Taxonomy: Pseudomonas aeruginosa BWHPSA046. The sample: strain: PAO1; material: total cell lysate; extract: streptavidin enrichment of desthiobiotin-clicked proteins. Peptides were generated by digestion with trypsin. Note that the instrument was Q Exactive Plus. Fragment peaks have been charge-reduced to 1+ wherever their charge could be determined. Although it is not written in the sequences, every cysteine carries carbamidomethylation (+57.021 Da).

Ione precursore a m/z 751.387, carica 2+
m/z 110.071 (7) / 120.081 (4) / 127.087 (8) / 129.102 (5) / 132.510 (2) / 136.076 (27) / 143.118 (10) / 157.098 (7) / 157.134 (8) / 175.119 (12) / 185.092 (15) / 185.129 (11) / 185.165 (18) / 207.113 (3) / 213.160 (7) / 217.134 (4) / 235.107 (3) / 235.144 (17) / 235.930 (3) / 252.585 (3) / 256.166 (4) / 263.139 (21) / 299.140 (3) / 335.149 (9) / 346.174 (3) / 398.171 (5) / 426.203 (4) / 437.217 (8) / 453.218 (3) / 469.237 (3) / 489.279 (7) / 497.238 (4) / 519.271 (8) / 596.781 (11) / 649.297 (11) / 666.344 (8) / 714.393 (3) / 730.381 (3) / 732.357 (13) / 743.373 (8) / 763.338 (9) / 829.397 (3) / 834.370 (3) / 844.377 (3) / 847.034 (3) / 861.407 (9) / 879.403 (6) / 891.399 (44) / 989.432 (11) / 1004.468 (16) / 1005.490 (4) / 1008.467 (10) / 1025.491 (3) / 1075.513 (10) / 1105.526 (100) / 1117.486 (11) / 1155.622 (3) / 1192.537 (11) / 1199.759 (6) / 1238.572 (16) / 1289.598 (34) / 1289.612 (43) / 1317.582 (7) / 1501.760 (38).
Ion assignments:
175.119: y1
489.279: y4
732.357: y6
861.407: y7
1008.467: y8
1105.526: y9
1192.537: y10
596.781: y10^2
1289.612: y11
213.160: b2
844.377: y7-17
185.165: a2
1501.760: prec
120.081: imm(F)
Rank 1: VLPSPFEQDSLNR, 0.99
Modified residues: none
Molecular formula: C66H104N18O22
Monoisotopic mass: 1500.7573 Da
Matched intensity: 40%
Bond coverage: 8 of 12
Precursor neutral mass: 1500.759 Da
Order taken from the database: V1-L2, Q8-D9, S10-N12